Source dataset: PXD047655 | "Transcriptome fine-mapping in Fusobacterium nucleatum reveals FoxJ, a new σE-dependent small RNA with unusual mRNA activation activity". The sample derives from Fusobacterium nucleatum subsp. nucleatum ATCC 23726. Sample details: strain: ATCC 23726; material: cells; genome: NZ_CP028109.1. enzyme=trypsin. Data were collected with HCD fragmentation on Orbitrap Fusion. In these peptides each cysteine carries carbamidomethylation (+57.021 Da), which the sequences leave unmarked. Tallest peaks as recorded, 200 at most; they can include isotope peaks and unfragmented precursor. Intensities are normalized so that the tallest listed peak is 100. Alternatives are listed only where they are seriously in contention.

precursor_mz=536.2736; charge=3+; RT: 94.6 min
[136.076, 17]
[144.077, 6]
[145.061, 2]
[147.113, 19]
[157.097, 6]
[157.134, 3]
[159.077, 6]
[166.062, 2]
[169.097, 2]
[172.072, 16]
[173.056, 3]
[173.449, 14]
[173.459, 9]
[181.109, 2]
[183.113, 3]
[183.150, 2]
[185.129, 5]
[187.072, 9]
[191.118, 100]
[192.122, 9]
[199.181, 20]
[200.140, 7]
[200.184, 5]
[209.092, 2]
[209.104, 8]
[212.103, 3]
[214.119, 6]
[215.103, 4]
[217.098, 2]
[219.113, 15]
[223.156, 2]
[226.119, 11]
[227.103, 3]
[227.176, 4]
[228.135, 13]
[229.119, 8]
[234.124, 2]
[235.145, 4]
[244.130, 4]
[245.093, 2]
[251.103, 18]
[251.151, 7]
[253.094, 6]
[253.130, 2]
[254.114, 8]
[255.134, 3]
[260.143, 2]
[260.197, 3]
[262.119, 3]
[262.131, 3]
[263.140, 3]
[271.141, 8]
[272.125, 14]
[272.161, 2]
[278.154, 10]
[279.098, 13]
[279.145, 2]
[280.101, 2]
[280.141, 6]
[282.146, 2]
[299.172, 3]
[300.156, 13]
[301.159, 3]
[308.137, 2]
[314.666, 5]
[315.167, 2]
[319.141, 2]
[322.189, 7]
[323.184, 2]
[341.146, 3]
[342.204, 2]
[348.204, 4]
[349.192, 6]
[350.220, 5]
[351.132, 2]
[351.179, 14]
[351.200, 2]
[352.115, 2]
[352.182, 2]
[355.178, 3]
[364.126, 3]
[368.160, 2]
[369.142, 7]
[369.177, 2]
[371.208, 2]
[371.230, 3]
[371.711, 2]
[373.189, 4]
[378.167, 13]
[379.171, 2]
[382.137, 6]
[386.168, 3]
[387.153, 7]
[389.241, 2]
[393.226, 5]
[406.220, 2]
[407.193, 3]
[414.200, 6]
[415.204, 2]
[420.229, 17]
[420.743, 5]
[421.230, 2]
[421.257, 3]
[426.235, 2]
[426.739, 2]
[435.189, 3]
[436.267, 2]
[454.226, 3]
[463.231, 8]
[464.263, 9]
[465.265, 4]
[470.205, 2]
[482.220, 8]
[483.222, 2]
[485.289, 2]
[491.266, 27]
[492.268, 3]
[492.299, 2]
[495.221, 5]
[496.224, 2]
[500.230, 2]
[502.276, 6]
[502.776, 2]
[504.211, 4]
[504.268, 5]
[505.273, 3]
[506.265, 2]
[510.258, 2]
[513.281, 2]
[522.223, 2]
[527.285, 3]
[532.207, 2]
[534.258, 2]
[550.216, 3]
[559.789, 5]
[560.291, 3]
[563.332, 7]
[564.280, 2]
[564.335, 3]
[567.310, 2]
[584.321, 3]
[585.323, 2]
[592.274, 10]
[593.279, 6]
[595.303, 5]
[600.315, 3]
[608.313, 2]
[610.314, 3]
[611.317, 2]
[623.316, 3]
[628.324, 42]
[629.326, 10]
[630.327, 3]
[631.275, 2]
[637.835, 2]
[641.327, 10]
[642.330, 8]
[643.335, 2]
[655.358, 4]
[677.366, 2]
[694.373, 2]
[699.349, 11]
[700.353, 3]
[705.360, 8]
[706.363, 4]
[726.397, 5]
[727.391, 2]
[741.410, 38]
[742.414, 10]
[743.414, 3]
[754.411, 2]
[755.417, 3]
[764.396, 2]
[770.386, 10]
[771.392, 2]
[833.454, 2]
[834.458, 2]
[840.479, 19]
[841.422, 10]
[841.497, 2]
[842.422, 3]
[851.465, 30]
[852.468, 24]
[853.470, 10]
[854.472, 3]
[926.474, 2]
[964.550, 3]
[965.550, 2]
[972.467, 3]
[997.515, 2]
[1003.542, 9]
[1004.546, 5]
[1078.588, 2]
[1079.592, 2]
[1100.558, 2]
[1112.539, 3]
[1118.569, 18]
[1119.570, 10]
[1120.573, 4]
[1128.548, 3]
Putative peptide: AFNGVDYVIHAAAMK (high)
Mods: none
Molecular formula: C73H111N19O20S
Precursor error: +1.0 ppm
Explained intensity: 44%
Protein match: UDP-N-acetylglucosamine 4,6-dehydratase (pseB, D5RFG3)
Position in protein: 78-92
Labelled peaks:
y1+ 147.113
y2+ 278.154
y3+ 349.192
y4+ 420.229
y5+ 491.266
y6+ 628.324
y6++ 314.666
y7+ 741.410
y7++ 371.208
y8+ 840.479
y8++ 420.743
y9+ 1003.542
y9++ 502.276
y10+ 1118.569
y10++ 559.789
y12++ 637.835
b2+ 219.113
y2-H2O+ 260.143
y10-H2O+ 1100.558
y11-H2O++ 600.315
a2+ 191.118
int(AAA) 214.119
int(NGV) 271.141
int(GVD) 272.125
int(HAA) 280.141
int(FNG) 319.141
int(IHA) 322.189
int(VIH) 350.220
int(HAAA) 351.179
int(VDY) 378.167
int(NGVD) 386.168
int(IHAA) 393.226
int(VIHA) 421.257
int(GVDY) 435.189
int(YVIH) 513.281
immonium Y 136.076
a2+ 13C 192.122
y6++ 13C 315.167
int(HAAA) 13C 352.182
y7++ 13C 371.711
int(VDY) 13C 379.171
y4+ 13C 421.230
y5+ 13C 492.268
y9++ 13C 502.776
y10++ 13C 560.291
y6+ 13C 629.326
y6+ 13C2 630.327
y7+ 13C 742.414
y7+ 13C2 743.414
y9+ 13C 1004.546
y10+ 13C 1119.570
y10+ 13C2 1120.573
Further peaks fit a co-eluting peptide: ILDALNIPIHDELK (3+, m/z 535.31): b2+ 227.176, y2+ 260.197, b3+ 342.204, y3+ 389.241, y4+ 504.268, y5+ 641.327, y6+ 754.411, y7+ 851.465, y8+ 964.550, y9+ 1078.588